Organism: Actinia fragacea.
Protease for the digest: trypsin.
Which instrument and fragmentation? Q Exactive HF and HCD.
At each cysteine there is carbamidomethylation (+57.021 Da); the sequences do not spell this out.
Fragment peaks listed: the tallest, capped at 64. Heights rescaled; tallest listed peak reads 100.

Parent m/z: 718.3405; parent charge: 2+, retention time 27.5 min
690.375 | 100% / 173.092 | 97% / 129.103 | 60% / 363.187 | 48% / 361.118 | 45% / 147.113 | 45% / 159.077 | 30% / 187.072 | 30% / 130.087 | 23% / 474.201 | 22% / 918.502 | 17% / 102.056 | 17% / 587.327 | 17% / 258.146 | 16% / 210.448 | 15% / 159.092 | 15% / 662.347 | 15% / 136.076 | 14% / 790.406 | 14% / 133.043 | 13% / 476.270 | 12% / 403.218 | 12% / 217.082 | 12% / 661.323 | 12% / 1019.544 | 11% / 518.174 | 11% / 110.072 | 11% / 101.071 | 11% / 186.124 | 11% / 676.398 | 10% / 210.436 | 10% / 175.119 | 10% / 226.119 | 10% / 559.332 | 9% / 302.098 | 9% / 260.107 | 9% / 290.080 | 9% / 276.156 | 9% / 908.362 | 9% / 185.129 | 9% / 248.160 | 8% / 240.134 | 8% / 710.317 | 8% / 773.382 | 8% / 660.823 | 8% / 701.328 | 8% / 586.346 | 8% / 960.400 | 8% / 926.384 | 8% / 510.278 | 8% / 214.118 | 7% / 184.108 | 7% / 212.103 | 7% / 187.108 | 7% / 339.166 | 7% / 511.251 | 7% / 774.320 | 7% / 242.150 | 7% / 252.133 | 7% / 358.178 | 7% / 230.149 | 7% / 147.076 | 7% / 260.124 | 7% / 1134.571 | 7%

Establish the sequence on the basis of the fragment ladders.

Precursor: m/z 718.3405; charge: 2+; neutral mass: 1434.666 Da.

The y series is read from the C-terminus and starts from water plus a proton (19.018):
y1 147.113: +128.095 = K
y2 276.156: +129.043 = E
y3 363.187: +87.031 = S
y4 476.270: +113.083 = L/I
y5 662.347: +186.077 = W
y6 790.406: +128.059 = Q
y7 918.502: +128.096 = K
y8 1019.544: +101.042 = T
y9 1134.571: +115.027 = D
Step from the last y ion to MH+: 301.10 = tentatively D + W, order unknown

b series | from N-terminus | start H+ (1.007):
b(n) 187.072: +186.065 = tentatively W, or A + D, or E + G, order unknown
b(n) 302.098: +115.026 = D
b(n) 518.174: +216.076 = tentatively D + T, or E + S, order unknown
b(n) 774.320: +256.146 = tentatively K + Q, order unknown
b(n) 960.400: +186.080 = W

Putting the steps together: [gap 186.065]DDTKQWLSEK. This is not a full sequence. Each L may be isoleucine.

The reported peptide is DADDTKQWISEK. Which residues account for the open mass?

Gap 186.065 -> DA (186.064)
The whole peptide comes to 1434.663 Da, against 1434.666 measured.

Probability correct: 0.99
Peak identities:
  129.10 y1-H2O
  363.19 y3
  147.11 y1
  159.08 a2
  187.07 b2
  130.09 y1-NH3
  918.50 y7
  102.06 imm E
  258.15 y2-H2O
  159.09 imm W
  662.35 y5
  790.41 y6
  476.27 y4
  661.32 y11²⁺ 13C
  1019.54 y8
  518.17 b5
  101.07 imm Q
  302.10 b3
  276.16 y2
  773.38 y6-NH3
  660.82 y11²⁺
  960.40 b8
  510.28 y8²⁺
  774.32 b7
  1134.57 y9